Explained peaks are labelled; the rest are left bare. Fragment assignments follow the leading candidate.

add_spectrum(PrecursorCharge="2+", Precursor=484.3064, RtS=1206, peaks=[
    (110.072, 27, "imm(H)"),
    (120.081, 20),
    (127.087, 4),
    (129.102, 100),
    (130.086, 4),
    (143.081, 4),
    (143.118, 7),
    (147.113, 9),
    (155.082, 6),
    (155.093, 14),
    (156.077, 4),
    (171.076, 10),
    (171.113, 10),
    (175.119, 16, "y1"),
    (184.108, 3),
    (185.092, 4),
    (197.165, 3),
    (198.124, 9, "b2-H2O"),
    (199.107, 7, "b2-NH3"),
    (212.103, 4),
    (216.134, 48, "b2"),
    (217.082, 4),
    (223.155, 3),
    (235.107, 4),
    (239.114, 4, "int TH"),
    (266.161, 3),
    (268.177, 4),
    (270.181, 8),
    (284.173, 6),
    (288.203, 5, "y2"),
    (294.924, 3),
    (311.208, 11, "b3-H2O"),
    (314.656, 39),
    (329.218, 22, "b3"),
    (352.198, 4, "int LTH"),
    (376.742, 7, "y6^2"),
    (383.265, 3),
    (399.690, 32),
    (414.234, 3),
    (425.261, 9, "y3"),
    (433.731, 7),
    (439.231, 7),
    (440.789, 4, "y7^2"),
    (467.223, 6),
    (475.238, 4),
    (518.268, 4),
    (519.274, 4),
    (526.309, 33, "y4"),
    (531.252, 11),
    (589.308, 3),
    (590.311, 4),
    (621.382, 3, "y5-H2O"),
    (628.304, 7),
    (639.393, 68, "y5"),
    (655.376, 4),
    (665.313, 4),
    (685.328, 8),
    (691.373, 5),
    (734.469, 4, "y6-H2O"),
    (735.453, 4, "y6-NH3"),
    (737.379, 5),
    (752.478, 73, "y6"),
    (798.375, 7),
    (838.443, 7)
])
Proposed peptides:
  SKILTHIR [confident]
Theoretical neutral mass: 966.5974 Da
Protein: homocitrate synthase (A0A0F7SHU4)
Location: 138-145
Precursor neutral mass: 966.598 Da
Residues the ladder does not order: none

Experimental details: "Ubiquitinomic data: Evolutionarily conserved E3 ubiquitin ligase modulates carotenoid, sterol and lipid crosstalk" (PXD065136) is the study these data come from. The specimen is from Phaffia rhodozyma. Protease used: trypsin. Spectra were recorded on Q Exactive HF-X using HCD fragmentation.